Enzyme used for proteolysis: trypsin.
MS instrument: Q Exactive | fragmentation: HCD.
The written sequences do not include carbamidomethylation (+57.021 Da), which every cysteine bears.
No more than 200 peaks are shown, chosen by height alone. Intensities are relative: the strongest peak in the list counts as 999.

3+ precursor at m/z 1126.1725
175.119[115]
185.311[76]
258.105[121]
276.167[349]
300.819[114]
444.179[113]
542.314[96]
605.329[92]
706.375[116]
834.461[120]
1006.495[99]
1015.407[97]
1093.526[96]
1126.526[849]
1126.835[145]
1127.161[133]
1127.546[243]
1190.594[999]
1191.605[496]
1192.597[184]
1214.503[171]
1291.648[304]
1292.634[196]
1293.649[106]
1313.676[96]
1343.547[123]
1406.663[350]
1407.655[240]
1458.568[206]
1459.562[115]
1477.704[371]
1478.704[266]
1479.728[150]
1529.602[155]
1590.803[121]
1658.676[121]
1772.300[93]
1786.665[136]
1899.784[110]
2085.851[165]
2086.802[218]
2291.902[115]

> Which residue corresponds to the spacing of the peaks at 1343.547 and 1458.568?
With a residue mass of 115.027, aspartate (D) matches the gap of 115.021.

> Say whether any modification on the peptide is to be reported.
No, none to report.

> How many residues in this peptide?
31 residues long.

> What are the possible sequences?
EEGGENRDQAQEDAQEIADTPSGDKTSLETR (confident, 99%)

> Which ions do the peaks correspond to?
175.119 y1, 276.167 y2, 444.179 b8^2, 605.329 y5, 706.375 y6, 834.461 y7, 1015.407 b9, 1093.526 y10, 1190.594 y11, 1191.605 y11 isotope, 1214.503 b11, 1291.648 y12, 1343.547 b12, 1406.663 y13, 1407.655 y13 isotope, 1458.568 b13, 1459.562 b13 isotope, 1477.704 y14, 1478.704 y14 isotope, 1529.602 b14, 1590.803 y15, 1899.784 b17, 2085.851 b19